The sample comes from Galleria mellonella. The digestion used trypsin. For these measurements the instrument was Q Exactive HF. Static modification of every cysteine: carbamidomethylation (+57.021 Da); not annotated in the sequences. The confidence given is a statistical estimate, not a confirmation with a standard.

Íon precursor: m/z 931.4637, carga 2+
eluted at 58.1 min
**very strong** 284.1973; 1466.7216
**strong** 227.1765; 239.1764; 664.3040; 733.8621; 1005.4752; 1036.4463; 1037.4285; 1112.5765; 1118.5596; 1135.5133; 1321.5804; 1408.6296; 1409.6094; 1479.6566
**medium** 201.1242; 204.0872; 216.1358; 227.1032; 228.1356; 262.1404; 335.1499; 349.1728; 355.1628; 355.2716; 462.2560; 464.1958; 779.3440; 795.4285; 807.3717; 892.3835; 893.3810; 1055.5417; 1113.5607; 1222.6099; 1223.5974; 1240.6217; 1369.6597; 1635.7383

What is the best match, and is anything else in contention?
1. LLGVASWVE[Methyl]NDSIECR (90%)

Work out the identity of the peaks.
284.1973: b3
1135.5133: y9
1479.6566: y12
1036.4463: y8
1408.6296: y11
1321.5804: y10
664.3040: y5
227.1765: b2
893.3810: y7
1635.7383: y14
201.1242: int. SI
464.1958: y3
335.1499: y2
779.3440: y6
228.1356: int. GVA

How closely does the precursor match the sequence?
m/z (calc) = 931.4593; error = +4.8 ppm.